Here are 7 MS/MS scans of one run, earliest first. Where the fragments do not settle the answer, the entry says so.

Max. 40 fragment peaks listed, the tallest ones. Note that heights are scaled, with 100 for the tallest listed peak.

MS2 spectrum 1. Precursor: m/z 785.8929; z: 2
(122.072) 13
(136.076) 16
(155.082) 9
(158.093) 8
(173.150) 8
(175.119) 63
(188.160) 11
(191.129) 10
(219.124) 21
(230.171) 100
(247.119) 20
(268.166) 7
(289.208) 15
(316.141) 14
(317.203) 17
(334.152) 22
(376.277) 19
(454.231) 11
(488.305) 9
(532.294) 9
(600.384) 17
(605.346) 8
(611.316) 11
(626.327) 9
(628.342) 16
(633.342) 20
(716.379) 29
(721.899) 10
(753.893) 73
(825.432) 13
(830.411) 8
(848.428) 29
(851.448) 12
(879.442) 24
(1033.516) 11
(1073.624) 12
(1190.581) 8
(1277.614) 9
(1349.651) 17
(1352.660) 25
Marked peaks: y1+ +R (175.119) | y6+ (628.342) | b1+ +(+229.16)-S (317.203) | b4+ +GGT (532.294) | b5+ +T (633.342) | y1-NH3+ (158.093) | y6-NH3+ (611.316) | y12-CH4SO+ (1190.581) | b6-CH4SO+ (716.379) | b7-CH4SO+ (879.442) | b9-CH4SO+ (1033.516) | a1+ (289.208) | a5+ (605.346) | precursor-CH4SO++ (753.893) | PGI internal (268.166) | PGIAD internal (454.231) | immonium Y (136.076) | tag ion (230.171)
What it could be: {"(+229.16)-SGGTTM(+15.99)YPGIADR": 0.45, "(+229.16)-SGGTTM(+15.99)YPGLADR": 0.45}
Mass alone cannot separate the I and L versions.
Precursor neutral mass: 1569.771 Da

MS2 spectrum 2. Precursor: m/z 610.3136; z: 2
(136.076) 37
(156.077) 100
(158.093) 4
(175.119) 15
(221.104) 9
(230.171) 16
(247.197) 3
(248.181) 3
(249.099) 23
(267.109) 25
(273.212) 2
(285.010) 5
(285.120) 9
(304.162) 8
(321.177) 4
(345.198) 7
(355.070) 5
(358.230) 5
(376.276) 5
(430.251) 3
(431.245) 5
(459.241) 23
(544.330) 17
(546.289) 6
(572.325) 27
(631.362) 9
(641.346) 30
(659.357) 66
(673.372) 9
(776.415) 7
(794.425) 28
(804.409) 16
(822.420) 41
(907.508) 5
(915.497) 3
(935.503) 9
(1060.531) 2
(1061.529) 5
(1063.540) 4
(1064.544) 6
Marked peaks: y1+ +H (156.077) | y2+ +E (285.120) | b1+ +(+229.16)-D (345.198) | b2+ +N (459.241) | b3+ +L (572.325) | b4+ +S (659.357) | b5+ +Y (822.420) | b6+ +I (935.503) | b7+ +E (1064.544) | y2-H2O+ (267.109) | b4-H2O+ (641.346) | b5-H2O+ (804.409) | a2+ (431.245) | a3+ (544.330) | a4+ (631.362) | a5+ (794.425) | a6+ (907.508) | immonium Y (136.076) | tag ion (230.171)
What it could be: {"(+229.16)-DNLSYIEH": 0.99}
Matched intensity: 79%
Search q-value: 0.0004
Precursor neutral mass: 1218.613 Da
Stretches of unproven order: none

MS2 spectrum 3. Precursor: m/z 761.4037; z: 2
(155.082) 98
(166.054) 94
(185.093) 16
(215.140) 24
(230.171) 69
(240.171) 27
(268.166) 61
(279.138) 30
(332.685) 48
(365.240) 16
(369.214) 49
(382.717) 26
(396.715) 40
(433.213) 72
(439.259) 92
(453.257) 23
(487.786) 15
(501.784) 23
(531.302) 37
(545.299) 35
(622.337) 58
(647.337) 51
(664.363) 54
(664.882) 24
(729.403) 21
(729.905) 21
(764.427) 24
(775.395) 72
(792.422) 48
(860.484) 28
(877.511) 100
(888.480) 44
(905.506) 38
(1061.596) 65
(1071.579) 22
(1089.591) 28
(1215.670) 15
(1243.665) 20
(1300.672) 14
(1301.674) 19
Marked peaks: y1+ +M(+15.99) (166.054) | y2+ +L (279.138) | y4+ +PG (433.213) | b3+ +(+229.16)-YRD (664.363) | b4+ +Q (792.422) | b5+ +I (905.506) | b5++ (453.257) | b6++ +P (501.784) | b7+ +S (1089.591) | b7++ (545.299) | b9+ +PG (1243.665) | b9++ (622.337) | y2-CH4SO+ (215.140) | y4-CH4SO+ (369.214) | b3-NH3+ (647.337) | b4-NH3+ (775.395) | b5-NH3+ (888.480) | b7-H2O+ (1071.579) | a1+ (365.240) | a4+ (764.427) | a5+ (877.511) | a7+ (1061.596) | a9+ (1215.670) | precursor-CH4SO++ (729.403) | PG internal (155.082) | PS internal (185.093) | PGL internal (268.166) | tag ion (230.171) | precursor-CH4SO++ isotope (729.905)
What it could be: {"(+229.16)-YRDQIPSPGLM(+15.99)": 0.99}
Matched intensity: 78%
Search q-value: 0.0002
Precursor neutral mass: 1520.793 Da
Stretches of unproven order: Y1-D3, P8-G9

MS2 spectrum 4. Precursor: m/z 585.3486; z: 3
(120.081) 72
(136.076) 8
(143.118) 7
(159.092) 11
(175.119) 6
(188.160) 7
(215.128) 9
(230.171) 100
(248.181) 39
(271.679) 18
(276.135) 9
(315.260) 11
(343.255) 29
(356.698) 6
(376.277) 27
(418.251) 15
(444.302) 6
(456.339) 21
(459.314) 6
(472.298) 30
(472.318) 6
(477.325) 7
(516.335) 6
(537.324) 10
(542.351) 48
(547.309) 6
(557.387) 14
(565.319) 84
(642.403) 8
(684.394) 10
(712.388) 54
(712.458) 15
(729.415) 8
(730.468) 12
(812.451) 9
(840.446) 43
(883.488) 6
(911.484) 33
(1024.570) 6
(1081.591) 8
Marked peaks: y1+ +K(+229.16) (376.277) | y2+ +T (477.325) | y5+ +GIT(-18.01) (730.468) | b2+ +(+229.16)-TS (418.251) | b3+ +F (565.319) | b4+ +F (712.388) | b5+ +Q (840.446) | b6+ +A (911.484) | b7+ +L (1024.570) | b8+ +G (1081.591) | y2-H2O+ (459.314) | y3-H2O+ (542.351) | y3-H2O++ (271.679) | y5-H2O+ (712.458) | b3-H2O+ (547.309) | a3+ (537.324) | a4+ (684.394) | a5+ (812.451) | a6+ (883.488) | FQ internal (276.135) | immonium F (120.081) | tag ion (230.171)
What it could be: {"(+229.16)-TSFFQALGIT(-18.01)TK(+229.16)": 0.65, "(+229.16)-TSFFQALGITT(-18.01)K(+229.16)": 0.20}
These differ only in where the modification sits.
Precursor neutral mass: 1753.024 Da

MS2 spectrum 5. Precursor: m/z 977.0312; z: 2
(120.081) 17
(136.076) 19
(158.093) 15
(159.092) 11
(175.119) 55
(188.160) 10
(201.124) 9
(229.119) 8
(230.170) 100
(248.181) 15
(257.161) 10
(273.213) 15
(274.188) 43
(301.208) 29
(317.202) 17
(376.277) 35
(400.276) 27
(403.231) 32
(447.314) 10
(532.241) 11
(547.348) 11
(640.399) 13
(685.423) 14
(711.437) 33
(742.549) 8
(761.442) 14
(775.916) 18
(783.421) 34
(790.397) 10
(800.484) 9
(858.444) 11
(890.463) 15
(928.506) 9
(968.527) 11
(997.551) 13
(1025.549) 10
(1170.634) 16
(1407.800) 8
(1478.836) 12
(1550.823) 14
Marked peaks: y1+ +R (175.119) | y2+ +V (274.188) | y3+ +E (403.231) | y8+ (928.506) | y10+ +LE (1170.634) | b1+ +(+229.16)-A (301.208) | b2+ +V (400.276) | b3+ +F (547.348) | b5+ +VD(+21.98) (783.421) | b7+ +LE (1025.549) | b12+ (1550.823) | y1-NH3+ (158.093) | y2-NH3+ (257.161) | a1+ (273.213) | a7+ (997.551) | TV internal (201.124) | ID internal (229.119) | immonium F (120.081) | tag ion (230.170)
What it could be: {"(+229.16)-AVFVDLEPTVIDEVR and a sodium ion in place of a proton (+21.982 Da), position not fixed by the fragments": 0.90}
Precursor neutral mass: 1952.048 Da

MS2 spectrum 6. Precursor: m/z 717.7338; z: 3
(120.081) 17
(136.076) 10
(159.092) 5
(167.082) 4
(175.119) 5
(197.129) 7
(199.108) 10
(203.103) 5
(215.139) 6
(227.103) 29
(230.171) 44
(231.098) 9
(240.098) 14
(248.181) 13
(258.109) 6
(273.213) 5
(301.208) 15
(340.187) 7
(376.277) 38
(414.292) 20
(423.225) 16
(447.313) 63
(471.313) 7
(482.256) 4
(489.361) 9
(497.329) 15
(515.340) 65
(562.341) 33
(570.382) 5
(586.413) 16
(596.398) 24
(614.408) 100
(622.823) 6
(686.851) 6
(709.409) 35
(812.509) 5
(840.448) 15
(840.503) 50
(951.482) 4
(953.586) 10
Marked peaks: y1+ +K(+229.16) (376.277) | y2+ +A (447.313) | y3+ +D (562.341) | y4+ +F (709.409) | y5+ +M (840.448) | b1+ +(+229.16)-A (301.208) | b2+ +L (414.292) | b3+ +T (515.340) | b4+ +V (614.408) | b6+ +PE (840.503) | b7+ +L (953.586) | y6-NH3+ (951.482) | b3-H2O+ (497.329) | b4-H2O+ (596.398) | a1+ (273.213) | a4+ (586.413) | a6+ (812.509) | VP internal (197.129) | PE-CO internal (199.108) | TQ(+0.98)-CO internal (203.103) | LT internal (215.139) | PE internal (227.103) | TQ(+0.98) internal (231.098) | Q(+0.98)Q internal (258.109) | PEL internal (340.187) | immonium F (120.081) | tag ion (230.171)
What it could be: {"(+229.16)-ALTVPELTQ(+0.98)QMFDAK(+229.16)": 0.55, "(+229.16)-ALTVPELTQQ(+0.98)MFDAK(+229.16)": 0.40}
These differ only in where the modification sits.
Precursor neutral mass: 2150.180 Da

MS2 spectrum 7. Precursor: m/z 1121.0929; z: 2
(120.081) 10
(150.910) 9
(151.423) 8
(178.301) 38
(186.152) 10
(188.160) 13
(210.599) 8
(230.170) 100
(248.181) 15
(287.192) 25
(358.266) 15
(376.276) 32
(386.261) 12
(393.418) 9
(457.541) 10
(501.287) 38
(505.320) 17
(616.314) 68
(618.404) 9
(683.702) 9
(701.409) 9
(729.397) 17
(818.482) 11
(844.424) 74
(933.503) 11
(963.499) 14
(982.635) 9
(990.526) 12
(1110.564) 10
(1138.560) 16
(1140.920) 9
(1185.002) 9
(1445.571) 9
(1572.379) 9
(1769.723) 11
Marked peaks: y1+ +K(+229.16) (376.276) | y2+ +E (505.320) | y3+ +I (618.404) | y5+ +EA (818.482) | y6+ +D (933.503) | y7+ +G (990.526) | b1+ +(+229.16)-G (287.192) | b2+ +V (386.261) | b3+ +D (501.287) | b4+ +D (616.314) | b5+ +L (729.397) | b6+ +D (844.424) | b8+ +FF (1138.560) | a2+ (358.266) | a8+ (1110.564) | immonium F (120.081) | tag ion (230.170)
What it could be: {"(+229.16)-GVDDLDFFIGDEAIEK(+229.16)": 0.99}
Matched intensity: 70%
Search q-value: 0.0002
Precursor neutral mass: 2240.171 Da
Stretches of unproven order: E12-A13

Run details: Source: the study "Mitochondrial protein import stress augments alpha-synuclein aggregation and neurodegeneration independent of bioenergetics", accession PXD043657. Organism: Mus musculus. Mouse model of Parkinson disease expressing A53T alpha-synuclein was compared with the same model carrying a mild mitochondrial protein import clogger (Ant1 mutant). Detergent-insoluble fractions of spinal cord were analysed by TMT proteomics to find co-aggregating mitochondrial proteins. Conditions of this sample: material: spinal cord, Triton X-100 insoluble fraction; extract: 0.5% Triton X-100 insoluble fraction. Proteins were subjected to digestion with trypsin. The spectra were recorded on Orbitrap Fusion Lumos.